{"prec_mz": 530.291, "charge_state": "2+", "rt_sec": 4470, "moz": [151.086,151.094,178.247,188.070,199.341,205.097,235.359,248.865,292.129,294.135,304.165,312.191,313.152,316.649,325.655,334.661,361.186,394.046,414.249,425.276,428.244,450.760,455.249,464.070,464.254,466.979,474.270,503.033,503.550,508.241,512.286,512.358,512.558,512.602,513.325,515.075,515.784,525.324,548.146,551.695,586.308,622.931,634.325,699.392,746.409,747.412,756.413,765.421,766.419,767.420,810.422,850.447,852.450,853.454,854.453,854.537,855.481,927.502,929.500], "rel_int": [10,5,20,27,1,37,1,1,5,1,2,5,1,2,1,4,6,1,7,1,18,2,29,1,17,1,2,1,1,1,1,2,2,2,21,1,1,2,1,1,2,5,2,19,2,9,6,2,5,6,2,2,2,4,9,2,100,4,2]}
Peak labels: {"205.097": "y1+", "304.165": "y2+", "361.186": "y3+", "474.270": "y4+", "586.308": "b5+", "699.392": "b6+", "756.413": "b7+", "855.481": "b8+", "428.244": "b8++"}
Peptide: AARTWLGVW
Confidence in the match: 0.99
Modified residues: none
Chemical formula: C51H74N14O11
Calculated monoisotopic mass: 1058.5661 Da
Explained intensity: 44%
Backbone bonds with an ion: 4 of 8
Measured neutral mass: 1058.567 Da

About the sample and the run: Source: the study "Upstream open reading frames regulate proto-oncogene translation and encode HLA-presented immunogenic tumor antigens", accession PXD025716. Material from Homo sapiens was analysed. The sample: material: CD34-enriched hematopoietic progenitor cells from mobilized blood; clinical group: benign (no hematological malignancy); extract: HLA class I peptides (W6/32 immunoaffinity); method: nano-LC-MS/MS, Orbitrap Fusion Lumos, CID, positive. Take into account that no protease digestion was applied to these peptides. Precursor fragmentation: CID.